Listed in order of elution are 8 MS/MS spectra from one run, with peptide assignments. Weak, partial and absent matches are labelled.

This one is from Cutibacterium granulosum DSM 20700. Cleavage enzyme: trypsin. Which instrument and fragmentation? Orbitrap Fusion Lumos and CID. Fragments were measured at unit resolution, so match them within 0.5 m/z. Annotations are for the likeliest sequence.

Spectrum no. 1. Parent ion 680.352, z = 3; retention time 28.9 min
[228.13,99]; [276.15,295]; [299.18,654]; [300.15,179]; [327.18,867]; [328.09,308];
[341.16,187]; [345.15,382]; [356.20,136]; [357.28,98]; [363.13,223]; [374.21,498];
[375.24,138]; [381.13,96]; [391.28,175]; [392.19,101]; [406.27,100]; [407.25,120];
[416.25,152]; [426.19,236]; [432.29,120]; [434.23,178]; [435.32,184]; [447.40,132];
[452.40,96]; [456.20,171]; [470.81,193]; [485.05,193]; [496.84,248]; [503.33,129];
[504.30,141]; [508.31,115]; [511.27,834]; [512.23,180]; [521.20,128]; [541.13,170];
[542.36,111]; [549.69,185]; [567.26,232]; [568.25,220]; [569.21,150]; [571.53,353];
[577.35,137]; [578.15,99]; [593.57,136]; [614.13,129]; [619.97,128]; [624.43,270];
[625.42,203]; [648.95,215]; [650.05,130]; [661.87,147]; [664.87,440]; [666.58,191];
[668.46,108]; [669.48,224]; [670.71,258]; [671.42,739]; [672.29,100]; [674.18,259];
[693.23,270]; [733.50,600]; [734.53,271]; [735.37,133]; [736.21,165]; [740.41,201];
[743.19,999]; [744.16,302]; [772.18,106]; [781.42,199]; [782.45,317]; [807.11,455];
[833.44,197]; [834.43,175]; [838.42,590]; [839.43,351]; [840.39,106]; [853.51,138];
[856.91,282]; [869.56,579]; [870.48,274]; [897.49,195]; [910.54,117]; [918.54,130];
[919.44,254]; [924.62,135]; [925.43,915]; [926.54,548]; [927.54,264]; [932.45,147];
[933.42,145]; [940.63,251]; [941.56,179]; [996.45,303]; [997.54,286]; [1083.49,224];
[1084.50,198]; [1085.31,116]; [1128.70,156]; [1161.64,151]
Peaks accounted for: y3+ +QAR 374.21, y4+ +H 511.27, y5+ +L 624.43, y7+ +TG 782.45, y8+ +S 869.56, y12++ 593.57, y15++ +GEI 743.19, y16++ +K 807.11, y17+++ +V 571.53, b2+ +YY 327.18, b3+ +V 426.19, b6+ +KGE 740.41, b7+ +I 853.51, b18++ 932.45, y2-H2O+ 228.13, y3-H2O+ 356.20, a2+ 299.18, y9++ or b8++ 470.81, y9+ or b8+ 940.63, y3+ M+1 375.24, y4+ M+1 512.23, y8+ M+1 870.48
Proposed peptide: YYVKGEISSAASTGLHQAR isolated at M+1 - 99%
PTMs: none; Theoretical neutral mass: 2037.0280 Da; Bonds covered: 11 of 18

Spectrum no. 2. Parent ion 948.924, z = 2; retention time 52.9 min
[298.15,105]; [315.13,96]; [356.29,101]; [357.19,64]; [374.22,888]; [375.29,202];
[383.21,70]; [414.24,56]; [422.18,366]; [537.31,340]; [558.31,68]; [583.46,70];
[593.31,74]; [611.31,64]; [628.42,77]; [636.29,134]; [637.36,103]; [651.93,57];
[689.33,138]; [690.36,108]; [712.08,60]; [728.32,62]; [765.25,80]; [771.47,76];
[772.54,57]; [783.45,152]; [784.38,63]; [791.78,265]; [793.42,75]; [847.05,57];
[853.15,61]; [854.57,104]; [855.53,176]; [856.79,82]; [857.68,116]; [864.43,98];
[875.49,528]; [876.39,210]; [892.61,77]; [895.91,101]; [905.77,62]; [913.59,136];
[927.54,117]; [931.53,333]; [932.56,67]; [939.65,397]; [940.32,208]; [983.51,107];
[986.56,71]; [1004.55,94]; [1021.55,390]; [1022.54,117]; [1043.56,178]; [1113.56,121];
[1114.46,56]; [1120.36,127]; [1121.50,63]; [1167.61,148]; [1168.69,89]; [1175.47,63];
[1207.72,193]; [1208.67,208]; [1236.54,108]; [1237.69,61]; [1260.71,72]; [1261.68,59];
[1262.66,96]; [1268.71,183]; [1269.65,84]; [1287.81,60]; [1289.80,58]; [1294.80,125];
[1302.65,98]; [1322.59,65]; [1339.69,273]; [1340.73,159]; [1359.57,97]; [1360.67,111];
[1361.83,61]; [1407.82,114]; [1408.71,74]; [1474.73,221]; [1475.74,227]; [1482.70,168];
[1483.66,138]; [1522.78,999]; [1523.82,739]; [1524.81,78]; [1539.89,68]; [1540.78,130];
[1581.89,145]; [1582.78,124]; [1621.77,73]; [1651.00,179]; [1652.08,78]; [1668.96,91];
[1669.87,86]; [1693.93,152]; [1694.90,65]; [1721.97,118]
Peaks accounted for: y4+ 422.18, y5+ +D 537.31, y6+ +V 636.29, y7+ +F 783.45, y8+ +A 854.57, y9+ +E 983.51, y10+ +H 1120.36, y11+ +S 1207.72, y12+ +D 1322.59, y13+ +C[+57.0215] 1482.70, y14+ +V 1581.89, y15++ +Q 855.53, b2+ +WQ 315.13, b3+ +V 414.24, b5+ +C[+57.0215]D 689.33, b7+ +SH 913.59, b9+ +EA 1113.56, b10+ +F 1260.71, b11+ +V 1359.57, b12+ +D 1474.73, b13+ +F 1621.77, b15++ +AG 875.49, b2-NH3+ 298.15, parent-H2O++ 939.65, y7+ M+1 784.38, b9+ M+1 1114.46, y10+ M+1 1121.50, b10+ M+1 1261.68, b12+ M+1 1475.74, y13+ M+1 1483.66, y14+ M+1 1582.78
Proposed peptide: WQVC[+57.0215]DSHEAFVDFAGK isolated at M+1 - 99%
PTMs: carbamidomethylation on C4; Theoretical neutral mass: 1894.8308 Da; Bonds covered: 14 of 15; Protein's organism: Cutibacterium granulosum

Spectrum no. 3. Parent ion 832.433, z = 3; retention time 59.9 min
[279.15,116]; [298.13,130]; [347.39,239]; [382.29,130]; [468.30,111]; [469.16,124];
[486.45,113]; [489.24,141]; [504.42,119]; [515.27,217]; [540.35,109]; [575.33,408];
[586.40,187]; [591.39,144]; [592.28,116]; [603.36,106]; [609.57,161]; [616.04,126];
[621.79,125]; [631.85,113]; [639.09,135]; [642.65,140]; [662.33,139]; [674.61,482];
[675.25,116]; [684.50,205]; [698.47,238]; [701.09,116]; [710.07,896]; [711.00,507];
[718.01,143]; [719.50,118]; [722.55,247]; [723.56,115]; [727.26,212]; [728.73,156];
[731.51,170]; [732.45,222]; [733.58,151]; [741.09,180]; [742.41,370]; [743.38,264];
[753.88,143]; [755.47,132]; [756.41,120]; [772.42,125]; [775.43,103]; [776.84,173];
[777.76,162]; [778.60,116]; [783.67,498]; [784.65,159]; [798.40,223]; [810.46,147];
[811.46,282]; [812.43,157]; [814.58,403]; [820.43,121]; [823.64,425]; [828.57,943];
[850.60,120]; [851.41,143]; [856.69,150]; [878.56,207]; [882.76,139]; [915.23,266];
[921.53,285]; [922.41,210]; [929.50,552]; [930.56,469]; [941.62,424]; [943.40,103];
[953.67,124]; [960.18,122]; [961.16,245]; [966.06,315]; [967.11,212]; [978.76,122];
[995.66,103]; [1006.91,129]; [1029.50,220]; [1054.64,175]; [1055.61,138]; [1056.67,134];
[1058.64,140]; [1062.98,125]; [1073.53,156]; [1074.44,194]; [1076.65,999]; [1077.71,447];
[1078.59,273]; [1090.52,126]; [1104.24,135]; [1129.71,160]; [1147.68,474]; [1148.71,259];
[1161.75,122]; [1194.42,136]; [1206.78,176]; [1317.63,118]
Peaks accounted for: y3+ +ATR 347.39, y5+ +VE 575.33, y7+ +GV 731.51, y8+ +P 828.57, y9+ +T 929.50, y10+ +F 1076.65, y11+ +A 1147.68, b3+ +MIH 382.29, b9+ 878.56, b15++ 710.07, b16++ +F 783.67, b18++ +TP 882.76, y8-H2O+ 810.46, y10-H2O+ 1058.64, y11-H2O+ 1129.71, b14++ or y6+ 674.61, y10+ M+1 1077.71, y11+ M+1 1148.71
Proposed peptide: MIHAAADPAIAGDIAFTPGVVEATR isolated at M+1 - 99%
PTMs: none; Theoretical neutral mass: 2493.2686 Da; Bonds covered: 9 of 24; Protein's organism: Cutibacterium granulosum

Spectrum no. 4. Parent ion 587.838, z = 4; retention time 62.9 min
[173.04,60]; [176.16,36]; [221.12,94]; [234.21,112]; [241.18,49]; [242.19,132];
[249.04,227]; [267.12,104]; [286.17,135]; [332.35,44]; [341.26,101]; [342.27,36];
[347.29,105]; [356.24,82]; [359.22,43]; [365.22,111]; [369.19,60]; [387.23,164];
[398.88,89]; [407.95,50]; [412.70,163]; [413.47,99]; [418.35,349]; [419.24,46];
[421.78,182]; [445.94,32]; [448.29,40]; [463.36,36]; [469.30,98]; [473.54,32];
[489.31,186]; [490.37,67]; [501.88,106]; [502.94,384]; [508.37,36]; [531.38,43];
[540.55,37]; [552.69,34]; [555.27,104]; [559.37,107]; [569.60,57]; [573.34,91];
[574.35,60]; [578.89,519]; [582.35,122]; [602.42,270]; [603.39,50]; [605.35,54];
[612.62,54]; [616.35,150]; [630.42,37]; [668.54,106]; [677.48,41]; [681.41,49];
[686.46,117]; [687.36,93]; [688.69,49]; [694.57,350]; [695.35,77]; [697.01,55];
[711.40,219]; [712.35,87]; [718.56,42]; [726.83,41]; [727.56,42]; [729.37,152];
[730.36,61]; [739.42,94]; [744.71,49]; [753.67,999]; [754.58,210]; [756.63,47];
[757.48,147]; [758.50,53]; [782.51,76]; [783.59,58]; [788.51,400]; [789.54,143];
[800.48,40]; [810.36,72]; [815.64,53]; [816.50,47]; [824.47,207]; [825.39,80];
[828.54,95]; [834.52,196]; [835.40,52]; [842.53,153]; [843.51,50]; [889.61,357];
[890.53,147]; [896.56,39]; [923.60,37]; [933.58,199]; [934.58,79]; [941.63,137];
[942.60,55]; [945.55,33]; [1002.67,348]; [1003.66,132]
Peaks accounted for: y5+ 469.30, y6+ +L 582.35, y7+ +V 681.41, y7++ 341.26, y8+ +T 782.51, y15++ 753.67, y15+++ 502.94, y20+++ 694.57, b2+ +EH 267.12, b4+ +PV 463.36, b6+ +EH 729.37, b6++ 365.22, b7+ +I 842.53, b7++ 421.78, b12++ 677.48, b2-H2O+ 249.04, b6-H2O+ 711.40, b7-H2O+ 824.47, b12-H2O++ 668.54, b6-H2O+ M+1 712.35, b6+ M+1 730.36, b7-H2O+ M+1 825.39, b7+ M+1 843.51
Proposed peptide: EHPVEHIPTVTLVLTVLHAGGK isolated at M+1 - 99%
PTMs: none; Theoretical neutral mass: 2346.3060 Da; Bonds covered: 9 of 21; Protein's organism: Cutibacterium granulosum

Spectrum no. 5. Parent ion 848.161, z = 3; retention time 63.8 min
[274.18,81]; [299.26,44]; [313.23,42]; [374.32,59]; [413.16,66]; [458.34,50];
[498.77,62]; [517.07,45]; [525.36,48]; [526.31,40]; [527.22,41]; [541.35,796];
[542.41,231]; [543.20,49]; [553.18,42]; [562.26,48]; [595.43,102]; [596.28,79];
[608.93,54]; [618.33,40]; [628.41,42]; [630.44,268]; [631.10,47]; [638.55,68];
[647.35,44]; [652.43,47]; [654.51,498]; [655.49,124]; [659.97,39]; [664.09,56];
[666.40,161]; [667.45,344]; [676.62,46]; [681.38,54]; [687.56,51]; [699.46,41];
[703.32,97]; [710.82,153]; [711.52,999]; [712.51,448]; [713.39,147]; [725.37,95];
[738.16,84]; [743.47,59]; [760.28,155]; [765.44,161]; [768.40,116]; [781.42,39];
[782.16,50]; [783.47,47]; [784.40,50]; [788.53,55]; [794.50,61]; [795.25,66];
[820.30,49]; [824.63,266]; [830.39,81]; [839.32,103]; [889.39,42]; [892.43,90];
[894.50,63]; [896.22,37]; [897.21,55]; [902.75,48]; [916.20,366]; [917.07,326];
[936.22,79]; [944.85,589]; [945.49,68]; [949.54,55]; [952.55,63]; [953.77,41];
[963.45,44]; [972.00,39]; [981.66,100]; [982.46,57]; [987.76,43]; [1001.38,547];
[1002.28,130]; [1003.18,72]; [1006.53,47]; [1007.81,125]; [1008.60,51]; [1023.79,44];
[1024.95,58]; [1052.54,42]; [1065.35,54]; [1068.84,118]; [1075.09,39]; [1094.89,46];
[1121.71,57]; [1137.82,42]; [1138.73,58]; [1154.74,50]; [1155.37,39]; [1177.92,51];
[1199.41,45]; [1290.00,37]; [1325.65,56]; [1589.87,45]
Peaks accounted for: y2+ +VR 274.18, y5+ +PAV 541.35, y6+ +I 654.51, y7+ +G 711.52, y8+ +I 824.63, y9+ +Q 952.55, y10+ +A 1023.79, y11+ +A 1094.89, b17++ 760.28, b18+ +A 1589.87, b20++ +QI 916.20, b21++ +G 944.85, b22++ +I 1001.38, y15-H2O++ 738.16, b11-H2O+ 894.50, y5+ M+1 542.41, y6+ M+1 655.49, y7+ M+1 712.51
Proposed peptide: GLVTAAGGPTSHTAILAAQIGIPAVVR isolated at M+1 - 90%
PTMs: none; Theoretical neutral mass: 2540.4439 Da; Bonds covered: 8 of 26

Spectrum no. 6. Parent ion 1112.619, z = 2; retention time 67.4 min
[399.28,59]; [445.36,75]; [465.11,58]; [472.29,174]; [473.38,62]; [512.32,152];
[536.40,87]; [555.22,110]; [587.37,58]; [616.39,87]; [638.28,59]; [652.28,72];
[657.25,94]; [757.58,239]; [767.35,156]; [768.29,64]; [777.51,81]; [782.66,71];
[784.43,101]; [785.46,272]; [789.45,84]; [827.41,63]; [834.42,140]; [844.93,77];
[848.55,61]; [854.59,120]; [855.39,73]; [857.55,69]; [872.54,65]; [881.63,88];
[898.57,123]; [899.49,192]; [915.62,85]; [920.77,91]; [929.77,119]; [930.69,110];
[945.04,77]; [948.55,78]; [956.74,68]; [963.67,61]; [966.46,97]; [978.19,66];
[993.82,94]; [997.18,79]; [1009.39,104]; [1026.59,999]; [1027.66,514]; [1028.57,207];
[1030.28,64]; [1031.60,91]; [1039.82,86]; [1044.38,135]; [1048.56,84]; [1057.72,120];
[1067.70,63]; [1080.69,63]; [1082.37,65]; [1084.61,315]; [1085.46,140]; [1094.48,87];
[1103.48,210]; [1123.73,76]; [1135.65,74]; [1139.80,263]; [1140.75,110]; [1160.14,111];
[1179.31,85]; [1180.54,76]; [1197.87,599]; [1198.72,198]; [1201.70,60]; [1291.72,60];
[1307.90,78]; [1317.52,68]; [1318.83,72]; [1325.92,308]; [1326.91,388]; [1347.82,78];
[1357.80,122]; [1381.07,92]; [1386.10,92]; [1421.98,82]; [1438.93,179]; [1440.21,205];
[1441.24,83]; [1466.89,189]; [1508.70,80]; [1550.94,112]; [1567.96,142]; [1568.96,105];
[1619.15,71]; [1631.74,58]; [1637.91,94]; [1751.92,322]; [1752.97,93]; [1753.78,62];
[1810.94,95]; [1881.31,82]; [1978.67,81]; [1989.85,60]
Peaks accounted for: y5+ 587.37, y7+ +VA 757.58, y8+ +D 872.54, y9+ +G 929.77, y10+ +P 1026.59, y11+ +L 1139.80, y13+ +GE 1325.92, y14+ +L 1438.93, y15+ +E 1567.96, y16++ +K 848.55, b8+ 785.46, b9+ +L 898.57, b11+ +GE 1084.61, b12+ +L 1197.87, b15+ +PGD 1466.89, b18+ +VAD 1751.92, y8-H2O+ 854.59, y13-H2O+ 1307.90, y14-NH3+ 1421.98, y15-NH3+ 1550.94, b9-NH3+ 881.63, b11-NH3+ 1067.70, parent-H2O++ 1103.48, y10+ M+1 1027.66, b11+ M+1 1085.46, y11+ M+1 1140.75, b12+ M+1 1198.72, y15+ M+1 1568.96, b18+ M+1 1752.97
Proposed peptide: SAALANKELGELPGDVADLIVK isolated at M+1 - 99%
PTMs: none; Theoretical neutral mass: 2222.2158 Da; Bonds covered: 11 of 21; Protein's organism: Cutibacterium granulosum

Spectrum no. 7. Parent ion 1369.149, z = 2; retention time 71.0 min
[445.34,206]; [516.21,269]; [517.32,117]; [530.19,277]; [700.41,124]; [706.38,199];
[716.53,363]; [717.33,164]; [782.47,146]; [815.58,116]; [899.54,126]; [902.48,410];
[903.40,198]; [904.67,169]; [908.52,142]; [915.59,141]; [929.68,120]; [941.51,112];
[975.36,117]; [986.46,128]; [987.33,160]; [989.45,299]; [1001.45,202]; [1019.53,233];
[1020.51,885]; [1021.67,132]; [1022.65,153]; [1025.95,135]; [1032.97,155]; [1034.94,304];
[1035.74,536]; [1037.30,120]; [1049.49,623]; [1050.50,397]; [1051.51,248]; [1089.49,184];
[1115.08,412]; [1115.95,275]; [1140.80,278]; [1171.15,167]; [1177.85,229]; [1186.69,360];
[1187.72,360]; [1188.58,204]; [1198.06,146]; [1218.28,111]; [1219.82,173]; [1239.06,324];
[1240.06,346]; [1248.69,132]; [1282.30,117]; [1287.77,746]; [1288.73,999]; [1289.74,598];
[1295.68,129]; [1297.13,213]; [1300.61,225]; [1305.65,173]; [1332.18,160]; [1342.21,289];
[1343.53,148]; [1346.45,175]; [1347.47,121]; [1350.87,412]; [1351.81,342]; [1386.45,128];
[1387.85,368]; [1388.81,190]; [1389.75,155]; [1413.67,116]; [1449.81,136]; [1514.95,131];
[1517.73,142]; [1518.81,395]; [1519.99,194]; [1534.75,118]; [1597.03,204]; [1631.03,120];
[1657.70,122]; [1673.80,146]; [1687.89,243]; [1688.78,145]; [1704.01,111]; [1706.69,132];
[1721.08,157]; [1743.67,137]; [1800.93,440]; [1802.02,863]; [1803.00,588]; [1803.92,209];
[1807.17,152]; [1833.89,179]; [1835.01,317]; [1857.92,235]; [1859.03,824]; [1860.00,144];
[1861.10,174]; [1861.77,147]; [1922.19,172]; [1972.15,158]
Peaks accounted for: y11+ 1187.72, y12+ +T 1288.73, y13+ +V 1387.85, y14+ +M 1518.81, y16+ +PW 1802.02, y17+ +G 1859.03, y18+ +L 1972.15, y19++ +P 1034.94, y20++ +C[+57.0215] 1115.08, y22++ +TF 1239.06, b16+ 1833.89, y7-NH3+ 700.41, y15-NH3+ 1687.89, y11+ M+1 1188.58, y12+ M+1 1289.74, y13+ M+1 1388.81, y14+ M+1 1519.99, y15-NH3+ M+1 1688.78, y16+ M+1 1803.00, y17+ M+1 1860.00
Proposed peptide: GSDTFC[+57.0215]PLGPWMVTHFSVAEAGN[+0.9840]VR isolated at M+1 - 50%; alternatively GSDTFC[+57.0215]PLGPWMVTHFSVAEAGNVR isolated at M+2 - 40%
Either deamidation, or the instrument picked a heavier isotope.
Protein's organism: Cutibacterium granulosum

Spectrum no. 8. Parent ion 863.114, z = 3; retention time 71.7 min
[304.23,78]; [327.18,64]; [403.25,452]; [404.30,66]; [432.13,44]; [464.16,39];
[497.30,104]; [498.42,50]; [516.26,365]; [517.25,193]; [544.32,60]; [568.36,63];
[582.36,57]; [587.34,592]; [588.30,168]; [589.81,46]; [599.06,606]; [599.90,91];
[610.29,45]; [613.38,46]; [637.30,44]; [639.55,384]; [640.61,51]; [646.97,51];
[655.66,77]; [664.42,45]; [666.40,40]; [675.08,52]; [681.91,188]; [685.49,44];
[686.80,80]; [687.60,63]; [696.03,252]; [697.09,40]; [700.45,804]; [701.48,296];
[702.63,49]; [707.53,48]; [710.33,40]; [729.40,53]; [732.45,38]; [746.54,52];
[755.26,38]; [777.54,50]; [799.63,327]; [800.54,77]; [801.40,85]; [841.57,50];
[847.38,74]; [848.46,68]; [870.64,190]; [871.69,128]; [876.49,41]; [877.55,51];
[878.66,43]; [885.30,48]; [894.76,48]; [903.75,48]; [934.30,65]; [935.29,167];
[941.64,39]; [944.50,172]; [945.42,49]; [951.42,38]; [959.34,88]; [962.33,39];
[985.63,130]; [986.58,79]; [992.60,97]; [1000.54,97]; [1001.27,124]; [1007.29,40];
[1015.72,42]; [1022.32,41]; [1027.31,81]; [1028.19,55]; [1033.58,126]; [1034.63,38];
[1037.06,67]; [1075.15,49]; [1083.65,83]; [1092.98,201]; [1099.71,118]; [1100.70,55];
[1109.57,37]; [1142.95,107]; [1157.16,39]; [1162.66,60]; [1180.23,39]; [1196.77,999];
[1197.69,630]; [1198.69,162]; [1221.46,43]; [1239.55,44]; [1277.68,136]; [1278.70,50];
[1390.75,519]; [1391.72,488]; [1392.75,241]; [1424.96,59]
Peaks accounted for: y2+ +ER 304.23, y3+ +V 403.25, y4+ +I 516.26, y6+ +LA 700.45, y7+ +V 799.63, y8+ +A 870.64, y9+ +D 985.63, y11++ +PN[+0.9840] 599.06, b7+ 847.38, b9+ +SV 1033.58, b10+ +E 1162.66, b11+ +D 1277.68, b11++ 639.55, b12+ +L 1390.75, b12++ 696.03, b17++ 944.50, b20++ +LAI 1092.98, b21++ +V 1142.95, y10-NH3+ 1083.65, b12-H2O++ 686.80, b5+ or y5+ 587.34, y18++ or b18++ 1001.27, y3+ M+1 404.30, y6+ M+1 701.48, y7+ M+1 800.54, y8+ M+1 871.69, y9+ M+1 986.58, b9+ M+1 1034.63, b11+ M+1 1278.70, b12+ M+1 1391.72
Proposed peptide: YASQHFLSVEDLPN[+0.9840]DAVLAIVER - 50%; alternatively YASQHFLSVEDLPNDAVLAIVER isolated at M+1 - 35%; alternatively none of these - 15%
Either deamidation, or the instrument picked a heavier isotope.
Protein's organism: Cutibacterium granulosum